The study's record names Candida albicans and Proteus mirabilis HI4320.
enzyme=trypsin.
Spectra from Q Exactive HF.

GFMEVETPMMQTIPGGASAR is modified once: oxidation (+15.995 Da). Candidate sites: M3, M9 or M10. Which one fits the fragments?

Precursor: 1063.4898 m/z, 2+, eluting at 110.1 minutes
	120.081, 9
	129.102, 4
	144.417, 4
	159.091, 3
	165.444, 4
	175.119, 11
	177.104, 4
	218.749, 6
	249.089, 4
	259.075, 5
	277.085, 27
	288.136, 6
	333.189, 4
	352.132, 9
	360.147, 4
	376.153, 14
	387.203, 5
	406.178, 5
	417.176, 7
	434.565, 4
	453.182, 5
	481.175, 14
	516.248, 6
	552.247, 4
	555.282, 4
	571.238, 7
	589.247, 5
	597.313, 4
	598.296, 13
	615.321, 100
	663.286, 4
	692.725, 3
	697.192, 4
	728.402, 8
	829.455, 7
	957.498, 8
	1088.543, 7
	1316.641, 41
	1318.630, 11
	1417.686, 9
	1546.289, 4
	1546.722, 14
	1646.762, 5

The modification resides on M3; written in full, GFM(ox)EVETPMMQTIPGGASAR. b4 at 481.175, y13 at 1316.641 and y15 at 1546.722 will fit M3 but will not fit M9. Checked against b4 at 481.175, y13 at 1316.641 and y15 at 1546.722: M3 fits, no fit for M10.

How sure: 99%
Ions assigned:
ion	m/z
immonium F	120.081
y1	175.119
a2	177.104
int M(ox)E-CO	249.089
int M(ox)E-H2O	259.075
int M(ox)E	277.085
b3-CH4SO	288.136
y3	333.189
b3	352.132
int M(ox)EV	376.153
y4-NH3	387.203
b4-CH4SO	417.176
a4	453.182
b4	481.175
int PMMQT	589.247
y7-H2O	597.313
y7-NH3	598.296
y7	615.321
y8	728.402
y9	829.455
y10	957.498
y11	1088.543
y13	1316.641
y14	1417.686
y15	1546.722